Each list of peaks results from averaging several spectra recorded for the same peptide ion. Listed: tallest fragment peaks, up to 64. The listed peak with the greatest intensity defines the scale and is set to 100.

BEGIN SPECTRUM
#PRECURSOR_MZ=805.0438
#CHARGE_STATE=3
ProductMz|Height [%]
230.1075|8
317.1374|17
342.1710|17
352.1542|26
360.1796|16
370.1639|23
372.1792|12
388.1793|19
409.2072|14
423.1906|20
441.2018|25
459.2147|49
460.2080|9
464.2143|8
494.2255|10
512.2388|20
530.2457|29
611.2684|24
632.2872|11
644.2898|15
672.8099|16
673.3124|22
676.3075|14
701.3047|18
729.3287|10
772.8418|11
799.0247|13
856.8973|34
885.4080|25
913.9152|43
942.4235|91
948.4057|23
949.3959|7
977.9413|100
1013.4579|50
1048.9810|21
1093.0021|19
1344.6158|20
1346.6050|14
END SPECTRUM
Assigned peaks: 230.1075 b3+ | 317.1374 b4+ | 360.1796 a5+ | 370.1639 b5-H2O+ | 388.1793 b5+ | 409.2072 y3+ | 441.2018 b6-H2O+ | 459.2147 b6+ | 512.2388 b7-H2O+ | 530.2457 b7+ | 644.2898 b9+ | 672.8099 y11++ | 673.3124 a10+ | 701.3047 b10+ | 772.8418 y13++ | 799.0247 precursor-H2O+++ | 856.8973 y15++ | 885.4080 y16++ | 913.9152 y17++ | 942.4235 y18++ | 948.4057 y8+ | 949.3959 y8+ isotope | 977.9413 y19++ | 1013.4579 y20++ | 1048.9810 y21++ | 1344.6158 y11+
Call: ASASAAAGGGPAAEPWLTEHGDFSR - very high, 99%
Modified residues: none | Theoretical neutral mass: 2412.1095 Da | Bond coverage: 12 of 24 | Order not shown by the fragments: A1-A3, P11-A12, A13-E14, P15-L17, T18-D22, F23-R25

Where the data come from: The origin of the sample is Zea mays. Fragmentation was done with CID.